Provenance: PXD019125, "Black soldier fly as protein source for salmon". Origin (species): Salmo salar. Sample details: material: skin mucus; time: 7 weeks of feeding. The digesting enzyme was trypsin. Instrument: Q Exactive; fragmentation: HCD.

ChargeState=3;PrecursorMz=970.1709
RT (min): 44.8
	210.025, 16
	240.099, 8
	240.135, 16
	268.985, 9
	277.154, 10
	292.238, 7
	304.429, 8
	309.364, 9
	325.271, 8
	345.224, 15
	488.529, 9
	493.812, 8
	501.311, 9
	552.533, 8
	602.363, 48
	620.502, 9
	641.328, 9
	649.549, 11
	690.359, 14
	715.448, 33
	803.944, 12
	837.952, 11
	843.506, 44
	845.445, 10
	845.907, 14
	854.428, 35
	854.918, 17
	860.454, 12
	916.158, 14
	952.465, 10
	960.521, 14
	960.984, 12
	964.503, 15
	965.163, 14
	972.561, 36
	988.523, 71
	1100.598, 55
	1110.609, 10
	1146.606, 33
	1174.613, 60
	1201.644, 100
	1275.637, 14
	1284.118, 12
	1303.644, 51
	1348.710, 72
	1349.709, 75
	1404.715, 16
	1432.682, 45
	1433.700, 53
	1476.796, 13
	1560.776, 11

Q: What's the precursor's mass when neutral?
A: Result 2907.491 Da; calc: (m/z − 1.00728) × 3.

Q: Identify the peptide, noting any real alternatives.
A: YLRQEGLGAWEEKFTEQQITGVGLR
Confidence in the match: 98%

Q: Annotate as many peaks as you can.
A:
277.154 → b2
345.224 → y3
501.311 → y5
602.363 → y6
690.359 → b5
715.448 → y7
843.506 → y8
845.907 → b14-17^2
854.428 → b14^2
860.454 → b7
952.465 → y16-17^2
960.521 → a9
960.984 → y16^2
964.503 → p-17^3
988.523 → b9
1100.598 → y10
1146.606 → a10
1174.613 → b10
1201.644 → y11
1303.644 → b11
1348.710 → y12
1349.709 → y12 isotope
1432.682 → b12
1476.796 → y13
1560.776 → b13